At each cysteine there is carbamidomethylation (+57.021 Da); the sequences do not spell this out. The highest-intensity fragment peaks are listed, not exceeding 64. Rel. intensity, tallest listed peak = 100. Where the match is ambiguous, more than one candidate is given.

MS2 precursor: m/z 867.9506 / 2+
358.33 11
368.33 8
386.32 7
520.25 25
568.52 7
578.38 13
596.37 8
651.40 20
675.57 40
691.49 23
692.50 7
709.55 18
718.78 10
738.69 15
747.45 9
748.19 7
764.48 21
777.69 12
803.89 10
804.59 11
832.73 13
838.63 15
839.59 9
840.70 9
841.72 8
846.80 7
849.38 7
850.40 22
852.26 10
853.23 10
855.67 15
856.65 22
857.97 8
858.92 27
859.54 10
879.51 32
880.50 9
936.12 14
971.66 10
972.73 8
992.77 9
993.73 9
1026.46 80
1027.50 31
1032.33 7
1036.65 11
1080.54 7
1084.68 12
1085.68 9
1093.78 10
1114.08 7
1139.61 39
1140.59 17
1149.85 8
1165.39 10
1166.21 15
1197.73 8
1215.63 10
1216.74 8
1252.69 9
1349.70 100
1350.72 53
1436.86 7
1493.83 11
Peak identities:
y11	1349.70
y8	1026.46
y11 13C	1350.72
y11^2	675.57
y9	1139.61
y7	879.51
y8 13C	1027.50
precursor-H2O^2	858.92
y4	520.25
b8-H2O	691.49
b9	856.65
y6	764.48
y5	651.40
b8	709.55
y9 13C	1140.59
b9-H2O	838.63
b7-H2O	578.38
y15^2	832.73
b11	1084.68
y13	1493.83
a5	358.33
b12	1215.63
b10	971.66
y7 13C	880.50
y10	1252.69
y6-NH3 or y13^2	747.45
b11 13C	1085.68
b9-H2O 13C	839.59
b5-H2O	368.33
b12-H2O	1197.73
b7	596.37
b12 13C	1216.74
b10 13C	972.73
y12	1436.86
b5	386.32
a7	568.52
Likeliest peptide: AGIGSPLLFDLMCVNK
Confidence in the match: confident
PTMs: only the fixed ones | Chemical formula: C77H127N19O22S2 | Calculated monoisotopic mass: 1733.8844 Da | Precursor mass error: +1.3 ppm | Cleavages seen: 11 of 15 | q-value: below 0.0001 | Protein: Novel STAND NTPase 3 domain-containing protein (CGI_10026128, K1QTJ2) | Precursor neutral mass: 1733.887 Da | Order not shown by the fragments: G2-I3, C13-K16

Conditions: The origin of the sample is Magallana gigas. Sample conditions: material: gill mitochondria; extract: phosphoprotein-enriched mitochondrial proteins. The protease here was trypsin. Fragment masses are of low resolution, good to about 0.5 m/z.